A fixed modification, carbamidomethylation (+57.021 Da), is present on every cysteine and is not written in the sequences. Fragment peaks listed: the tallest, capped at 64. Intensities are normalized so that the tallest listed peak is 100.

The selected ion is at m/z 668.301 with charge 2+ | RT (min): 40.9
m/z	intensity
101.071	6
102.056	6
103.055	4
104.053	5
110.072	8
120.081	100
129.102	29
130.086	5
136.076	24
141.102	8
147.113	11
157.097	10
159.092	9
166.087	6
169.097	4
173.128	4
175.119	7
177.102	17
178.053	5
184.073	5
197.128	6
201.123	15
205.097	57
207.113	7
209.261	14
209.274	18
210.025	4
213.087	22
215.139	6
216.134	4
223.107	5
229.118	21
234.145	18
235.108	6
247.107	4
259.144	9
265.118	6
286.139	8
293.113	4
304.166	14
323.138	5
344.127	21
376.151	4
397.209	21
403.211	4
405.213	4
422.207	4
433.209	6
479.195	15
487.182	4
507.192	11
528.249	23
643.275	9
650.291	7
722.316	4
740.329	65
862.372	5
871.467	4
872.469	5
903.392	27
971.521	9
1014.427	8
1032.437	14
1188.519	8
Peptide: FGVEYPDMYSK
Confidence: 0.99
Molecular formula: C62H86N12O19S
Calculated monoisotopic mass: 1334.5853 Da
Backbone bonds with an ion: 10 of 10
Precursor neutral mass: 1334.587 Da
Order taken from the database: none
Ion assignments:
mz,ion
147.113,y_1
234.145,y_2
397.209,y_3
528.249,y_4
643.275,y_5
740.329,y_6
903.392,y_7
1032.437,y_8
1188.519,y_10
205.097,b_2
304.166,b_3
433.209,b_4
129.102,y_1-H2O
130.086,y_1-NH3
216.134,y_2-H2O
722.316,y_6-H2O
1014.427,y_8-H2O
177.102,a_2
405.213,a_4
157.097,GV internal
201.123,VE-CO internal
213.087,PD internal
229.118,VE internal
265.118,EY-CO internal
286.139,GVE internal
293.113,EY internal
344.127,PDM internal
376.151,YPD internal
507.192,YPDM internal
102.056,imm E
104.053,imm M
120.081,imm F
136.076,imm Y

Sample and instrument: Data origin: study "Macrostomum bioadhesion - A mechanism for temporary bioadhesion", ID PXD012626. In terms of species, the sample is from Macrostomum lignano. Experimental condition: strain: DV1; material: tail tissue; extract: deglycosylated. Protease used: trypsin. Precursors were fragmented using HCD; instrument: Q Exactive.